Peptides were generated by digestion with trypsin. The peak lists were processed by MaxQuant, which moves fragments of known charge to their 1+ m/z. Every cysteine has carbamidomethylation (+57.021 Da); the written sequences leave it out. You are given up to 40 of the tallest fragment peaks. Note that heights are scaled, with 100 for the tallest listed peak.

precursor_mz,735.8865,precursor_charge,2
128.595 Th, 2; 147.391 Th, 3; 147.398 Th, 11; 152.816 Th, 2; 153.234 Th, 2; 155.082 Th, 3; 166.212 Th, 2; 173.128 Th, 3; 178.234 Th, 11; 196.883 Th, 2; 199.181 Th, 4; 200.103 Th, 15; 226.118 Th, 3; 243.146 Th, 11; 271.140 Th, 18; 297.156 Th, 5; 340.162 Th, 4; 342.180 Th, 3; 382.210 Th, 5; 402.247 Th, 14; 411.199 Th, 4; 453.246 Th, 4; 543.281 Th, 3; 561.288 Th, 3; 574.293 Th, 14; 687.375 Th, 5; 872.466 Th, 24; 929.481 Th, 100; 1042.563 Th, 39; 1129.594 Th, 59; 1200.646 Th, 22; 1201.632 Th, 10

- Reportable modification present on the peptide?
  No reportable modification.

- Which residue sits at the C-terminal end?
  Arginine, i.e. R.

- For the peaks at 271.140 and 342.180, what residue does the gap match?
  Observed difference: 71.040. Matching residue: alanine (A). Residue mass: 71.037.

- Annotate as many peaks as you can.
  200.10: b3 | 243.15: a4 | 271.14: b4 | 342.18: b5 | 402.25: y3 | 411.20: b6-H2O | 574.29: y5 | 687.38: y6 | 872.47: y8 | 929.48: y9 | 1042.56: y10 | 1129.59: y11 | 1200.65: y12

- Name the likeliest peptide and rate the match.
  AGAAASLGGQLGDVQR
Chance of being right: 99%